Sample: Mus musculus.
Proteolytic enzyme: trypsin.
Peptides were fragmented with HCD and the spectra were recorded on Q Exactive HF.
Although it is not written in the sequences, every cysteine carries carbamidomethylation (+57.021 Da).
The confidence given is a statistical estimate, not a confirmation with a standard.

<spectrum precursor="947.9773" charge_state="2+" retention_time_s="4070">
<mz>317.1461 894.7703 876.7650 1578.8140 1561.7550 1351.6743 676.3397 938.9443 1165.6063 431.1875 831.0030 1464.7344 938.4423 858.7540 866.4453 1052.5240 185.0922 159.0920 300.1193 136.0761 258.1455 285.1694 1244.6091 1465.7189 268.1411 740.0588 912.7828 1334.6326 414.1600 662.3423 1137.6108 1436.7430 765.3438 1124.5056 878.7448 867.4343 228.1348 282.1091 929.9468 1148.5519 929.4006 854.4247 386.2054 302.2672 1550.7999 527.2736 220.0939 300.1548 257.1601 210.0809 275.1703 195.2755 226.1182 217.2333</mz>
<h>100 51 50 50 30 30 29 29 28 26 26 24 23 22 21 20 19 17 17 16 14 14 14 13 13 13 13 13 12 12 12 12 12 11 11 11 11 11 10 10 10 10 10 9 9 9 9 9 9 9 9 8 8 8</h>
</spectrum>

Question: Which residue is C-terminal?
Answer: Asparagine, written N.

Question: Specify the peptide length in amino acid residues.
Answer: 17 amino acid residues.

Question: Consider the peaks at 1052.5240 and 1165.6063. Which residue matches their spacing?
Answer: The peaks are 113.0823 apart, matching leucine or isoleucine (L/I) with residue mass 113.0841.

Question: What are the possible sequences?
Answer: QRPGQGLEWIGEINPSN (99%)

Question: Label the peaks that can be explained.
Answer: 317.1461 y3; 1578.8140 b14; 1561.7550 b14-NH3; 1351.6743 b12; 676.3397 b12(2+); 1165.6063 b10; 431.1875 y4; 866.4453 b8; 1052.5240 b9; 185.0922 int(PS); 159.0920 immonium W; 300.1193 y3-NH3; 285.1694 b2; 268.1411 b2-NH3; 1334.6326 b12-NH3; 414.1600 y4-NH3; 1137.6108 a10; 228.1348 int(IN); 1550.7999 a14; 220.0939 y2; 300.1548 int(GLE)

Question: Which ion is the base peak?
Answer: That's y3 at m/z 317.1461, in other words the last 3 residues (PSN), charge 1+.

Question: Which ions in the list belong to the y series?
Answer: y2, y3 and y4.

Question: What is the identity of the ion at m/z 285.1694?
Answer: m/z 285.1694: b2, the first 2 residues (QR), charge 1+.

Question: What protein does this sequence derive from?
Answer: IgG1 heavy chain VDJ region (Ighv1-62, X5J5R3), residues 31 to 47 (not unique: other genes encoding it, 11).